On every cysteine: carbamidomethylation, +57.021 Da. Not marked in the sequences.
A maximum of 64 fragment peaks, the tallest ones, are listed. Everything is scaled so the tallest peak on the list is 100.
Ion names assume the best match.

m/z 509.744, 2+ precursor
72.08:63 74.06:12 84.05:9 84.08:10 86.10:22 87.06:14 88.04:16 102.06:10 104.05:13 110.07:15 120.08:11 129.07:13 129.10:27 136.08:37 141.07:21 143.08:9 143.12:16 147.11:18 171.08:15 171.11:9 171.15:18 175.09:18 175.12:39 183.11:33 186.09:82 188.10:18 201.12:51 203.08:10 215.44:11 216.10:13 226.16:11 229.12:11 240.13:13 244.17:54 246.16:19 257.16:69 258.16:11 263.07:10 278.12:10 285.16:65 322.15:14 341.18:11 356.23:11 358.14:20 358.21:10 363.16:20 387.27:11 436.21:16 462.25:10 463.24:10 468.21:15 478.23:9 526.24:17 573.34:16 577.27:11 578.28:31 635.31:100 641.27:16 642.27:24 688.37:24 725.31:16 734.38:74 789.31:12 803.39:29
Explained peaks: 175.12 = y1 +R | 387.27 = y3 +VI | 573.34 = y5 +AD | 688.37 = y6 +D | 803.39 = y7 +D | 216.10 = b2 +NT | 87.06 = a1 | 188.10 = a2 | 72.08 = imm(V) | 74.06 = imm(T) | 86.10 = imm(L/I) | 88.04 = imm(D)
Peptide call: NTDDADVIR [99%]
Modified residues: none
Bond coverage: 5 of 8
Protein match: Tyrosine--tRNA ligase (Esi_0053_0006, D8LPN5)
Taxon: Ectocarpus siliculosus
Residues whose order the peaks leave open: N1-T2, A5-D6, V7-I8

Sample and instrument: Sampled organism(s): Ectocarpus siliculosus. Sample details: strain: Ec32; material: histones from isolated nuclei; extract: acid-extracted histones, SDS-PAGE gel band, protease digest. Digested with trypsin. Measured on Q Exactive HF-X (HCD).